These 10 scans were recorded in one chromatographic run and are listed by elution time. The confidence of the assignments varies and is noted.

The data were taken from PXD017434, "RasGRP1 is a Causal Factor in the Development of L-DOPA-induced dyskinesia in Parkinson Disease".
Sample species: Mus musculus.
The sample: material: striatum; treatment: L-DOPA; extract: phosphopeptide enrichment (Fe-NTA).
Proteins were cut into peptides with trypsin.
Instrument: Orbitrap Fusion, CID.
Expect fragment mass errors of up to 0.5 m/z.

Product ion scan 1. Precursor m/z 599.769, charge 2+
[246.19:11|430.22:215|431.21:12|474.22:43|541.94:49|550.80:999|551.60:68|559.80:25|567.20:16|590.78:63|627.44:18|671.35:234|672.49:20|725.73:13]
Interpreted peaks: 246.19 = y2, 430.22 = y4, 431.21 = y4 13C, 474.22 = b2, 550.80 = parent-H3PO4(2+), 590.78 = parent-H2O(2+), 627.44 = y7-H3PO4, 671.35 = b5-H3PO4, 672.49 = b5-H3PO4 13C
Proposed peptides:
1) (+229.16)-EDAGS(+79.97)PSAR 90%
Monoisotopic mass: 1197.5230 Da | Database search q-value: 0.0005

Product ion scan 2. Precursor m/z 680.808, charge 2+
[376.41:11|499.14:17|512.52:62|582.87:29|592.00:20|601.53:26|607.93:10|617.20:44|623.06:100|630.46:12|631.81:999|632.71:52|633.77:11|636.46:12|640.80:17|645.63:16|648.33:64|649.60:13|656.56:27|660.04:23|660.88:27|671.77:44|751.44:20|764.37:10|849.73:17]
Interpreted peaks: 512.52 = y4, 631.81 = parent-H3PO4(2+), 751.44 = b5-H3PO4
Proposed peptides:
1) (+229.16)-LSS(+79.97)HDYSSR 60%
2) (+229.16)-LS(+79.97)SHDYSSR 30%
The peaks do not settle the modification site.

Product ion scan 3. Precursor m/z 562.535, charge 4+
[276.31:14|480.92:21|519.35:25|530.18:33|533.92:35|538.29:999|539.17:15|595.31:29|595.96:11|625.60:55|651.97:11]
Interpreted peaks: 530.18 = y8(2+), 538.29 = parent-H3PO4(4+), 625.60 = b12-H3PO4(3+)
Proposed peptides:
1) (+229.16)-SK(+229.16)EEQELHDIHS(+79.97)TR 70%
2) (+229.16)-SK(+229.16)EEQELHDIHST(+79.97)R 15%
3) something else 15%
The peaks do not settle the modification site.

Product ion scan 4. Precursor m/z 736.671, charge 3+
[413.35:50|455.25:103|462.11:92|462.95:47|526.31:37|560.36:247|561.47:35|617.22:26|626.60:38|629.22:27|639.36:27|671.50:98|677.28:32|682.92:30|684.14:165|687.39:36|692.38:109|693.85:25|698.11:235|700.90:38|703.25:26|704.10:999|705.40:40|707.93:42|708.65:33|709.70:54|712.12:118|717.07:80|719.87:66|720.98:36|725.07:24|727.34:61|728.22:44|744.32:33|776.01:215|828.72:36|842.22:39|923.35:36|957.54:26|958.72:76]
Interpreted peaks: 413.35 = b6-H3PO4(2+), 455.25 = b2-H3PO4, 462.11 = b6(2+), 526.31 = b7(2+), 560.36 = y3, 561.47 = y3 13C, 629.22 = y4-H3PO4, 639.36 = b4-H3PO4, 684.14 = b10(2+), 687.39 = y11-H3PO4(2+), 692.38 = b11-H3PO4(2+) or y10-NH3(2+), 700.90 = y10(2+), 704.10 = parent-H3PO4(3+), 727.34 = y4, 744.32 = y5-H3PO4, 776.01 = b12-H3PO4(2+), 842.22 = y5, 923.35 = b6
Proposed peptides:
1) (+229.16)-RS(+79.97)PSADQSLDDS(+79.97)PSK(+229.16) 90%
2) (+229.16)-RSPS(+79.97)ADQSLDDS(+79.97)PSK(+229.16) 10%
The peaks do not settle the modification site.
Monoisotopic mass: 2206.9914 Da | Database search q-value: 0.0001

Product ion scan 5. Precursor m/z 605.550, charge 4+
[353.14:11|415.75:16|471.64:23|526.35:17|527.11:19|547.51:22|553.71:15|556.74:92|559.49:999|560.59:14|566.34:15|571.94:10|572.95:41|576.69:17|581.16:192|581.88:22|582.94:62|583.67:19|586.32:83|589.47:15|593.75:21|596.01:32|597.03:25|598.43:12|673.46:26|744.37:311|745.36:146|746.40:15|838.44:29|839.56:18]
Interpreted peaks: 559.49 = y10(3+), 581.16 = parent-H3PO4(4+), 673.46 = b5, 744.37 = b6, 745.36 = b6 13C, 838.44 = y10(2+)
Proposed peptides:
1) (+229.16)-AEDGAAPS(+79.97)PSSET(+79.97)PK(+229.16)K(+229.16) 30%
2) (+229.16)-AEDGAAPSPSS(+79.97)ET(+79.97)PK(+229.16)K(+229.16) 20%
3) (+229.16)-AEDGAAPS(+79.97)PSS(+79.97)ETPK(+229.16)K(+229.16) 15%
4) (+229.16)-AEDGAAPSPS(+79.97)SET(+79.97)PK(+229.16)K(+229.16) 10%
5) something else 25%
The peaks do not settle the modification site.

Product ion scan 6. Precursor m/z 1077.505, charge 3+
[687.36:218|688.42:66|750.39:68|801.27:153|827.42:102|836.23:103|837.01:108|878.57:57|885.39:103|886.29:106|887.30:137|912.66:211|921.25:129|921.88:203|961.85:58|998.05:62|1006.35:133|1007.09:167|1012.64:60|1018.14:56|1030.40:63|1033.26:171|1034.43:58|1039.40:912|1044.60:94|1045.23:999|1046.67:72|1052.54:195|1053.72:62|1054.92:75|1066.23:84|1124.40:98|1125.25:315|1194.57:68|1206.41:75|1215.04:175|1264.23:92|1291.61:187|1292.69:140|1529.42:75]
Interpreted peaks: 687.36 = y6, 688.42 = y6 13C, 750.39 = b10(2+), 801.27 = b11(2+), 885.39 = y8, 887.30 = b13(2+), 921.88 = b14-H3PO4(2+) or y17-H2O(2+), 1045.23 = parent-H3PO4(3+), 1052.54 = y9, 1053.72 = y9 13C, 1194.57 = y11, 1291.61 = y12, 1292.69 = y12 13C
Proposed peptides:
1) (+229.16)-AK(+229.16)PAAQSEEETATS(+79.97)PAAS(+79.97)PTPQSAER 65%
2) (+229.16)-AK(+229.16)PAAQSEEETATS(+79.97)PAASPT(+79.97)PQSAER 10%
3) something else 25%
The peaks do not settle the modification site.

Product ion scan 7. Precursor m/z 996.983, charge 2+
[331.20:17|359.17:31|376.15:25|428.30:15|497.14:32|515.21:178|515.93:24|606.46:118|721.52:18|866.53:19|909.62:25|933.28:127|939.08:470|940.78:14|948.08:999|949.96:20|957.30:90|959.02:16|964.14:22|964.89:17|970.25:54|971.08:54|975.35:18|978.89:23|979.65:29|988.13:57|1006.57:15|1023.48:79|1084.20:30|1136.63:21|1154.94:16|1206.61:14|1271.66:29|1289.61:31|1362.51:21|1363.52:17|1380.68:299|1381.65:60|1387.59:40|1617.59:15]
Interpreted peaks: 331.20 = a1, 376.15 = y1, 515.21 = b3-H3PO4, 606.46 = y3, 909.62 = y6, 948.08 = parent-H3PO4(2+), 970.25 = b6, 988.13 = parent-H2O(2+), 1023.48 = y7, 1136.63 = y8, 1289.61 = b10-H3PO4, 1362.51 = y10-H2O, 1380.68 = y10, 1381.65 = y10 13C, 1387.59 = b10
Proposed peptides:
1) (+229.16)-ESS(+79.97)PFINSTDTEK(+229.16) 75%
2) (+229.16)-ES(+79.97)SPFINSTDTEK(+229.16) 20%
The peaks do not settle the modification site.

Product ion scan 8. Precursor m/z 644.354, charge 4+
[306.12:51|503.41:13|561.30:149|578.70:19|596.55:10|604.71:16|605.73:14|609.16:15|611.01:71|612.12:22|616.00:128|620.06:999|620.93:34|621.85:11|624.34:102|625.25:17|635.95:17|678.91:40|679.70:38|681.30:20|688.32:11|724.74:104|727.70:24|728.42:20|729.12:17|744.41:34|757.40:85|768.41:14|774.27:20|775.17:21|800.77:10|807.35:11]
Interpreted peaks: 306.12 = y2, 561.30 = b6(2+), 616.00 = y8(2+), 620.06 = parent-H3PO4(4+), 624.34 = b8-H3PO4(2+), 678.91 = y10-H3PO4(2+), 724.74 = b14-H3PO4(3+), 744.41 = y6, 757.40 = b14(3+)
Proposed peptides:
1) (+229.16)-AAYLK(+229.16)DGS(+79.97)K(+229.16)EPIVEMR 85%
2) something else 15%
Monoisotopic mass: 2573.3897 Da | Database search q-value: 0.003

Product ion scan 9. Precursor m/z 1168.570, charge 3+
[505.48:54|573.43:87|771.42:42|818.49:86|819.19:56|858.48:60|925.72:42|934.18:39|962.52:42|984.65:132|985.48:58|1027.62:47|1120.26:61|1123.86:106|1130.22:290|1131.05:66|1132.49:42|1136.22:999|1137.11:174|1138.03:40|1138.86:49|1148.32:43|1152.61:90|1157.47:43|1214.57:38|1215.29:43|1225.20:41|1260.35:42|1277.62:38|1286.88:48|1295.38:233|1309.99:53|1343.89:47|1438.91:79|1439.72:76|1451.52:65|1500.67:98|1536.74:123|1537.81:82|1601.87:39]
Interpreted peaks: 505.48 = y2, 573.43 = b3, 771.42 = b5, 818.49 = y5, 858.48 = b6, 934.18 = b17(2+), 984.65 = b18(2+), 1123.86 = y18(2+), 1136.22 = parent-H3PO4(3+), 1152.61 = b9-H2O, 1260.35 = b22(2+), 1451.52 = b26-H3PO4(2+), 1500.67 = b26(2+), 1536.74 = y10, 1537.81 = y10 13C, 1601.87 = b14
Proposed peptides:
1) (+229.16)-TLEVVSPSQSVTGSAGHTPYYQS(+79.97)PTDEK(+229.16) 85%
2) something else 15%
Monoisotopic mass: 3502.6911 Da | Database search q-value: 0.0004

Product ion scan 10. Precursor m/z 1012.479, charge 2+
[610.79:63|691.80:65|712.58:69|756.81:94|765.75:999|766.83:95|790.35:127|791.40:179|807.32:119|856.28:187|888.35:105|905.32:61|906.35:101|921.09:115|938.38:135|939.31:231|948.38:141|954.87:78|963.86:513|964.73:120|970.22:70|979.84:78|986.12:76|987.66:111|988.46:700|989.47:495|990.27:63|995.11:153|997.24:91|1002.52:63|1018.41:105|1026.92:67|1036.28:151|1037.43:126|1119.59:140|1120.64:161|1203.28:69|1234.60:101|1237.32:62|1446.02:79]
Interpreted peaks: 765.75 = y12(2+), 790.35 = b7 or y5, 807.32 = b8-H3PO4, 856.28 = y13(2+), 905.32 = b8, 938.38 = b9-H3PO4, 948.38 = y15(2+), 963.86 = parent-H3PO4(2+), 988.46 = y7, 989.47 = y7 13C, 1018.41 = b9-H2O, 1036.28 = b9, 1037.43 = b9 13C, 1119.59 = y8, 1234.60 = y9 or b11
Proposed peptides:
1) (+42.01)-SALT(+79.97)PPTDMPTPTTDK(+229.16) 65%
2) (+42.01)-S(+79.97)ALTPPTDMPTPTTDK(+229.16) 20%
3) (+42.01)-SALTPPT(+79.97)DMPTPTTDK(+229.16) 10%
The peaks do not settle the modification site.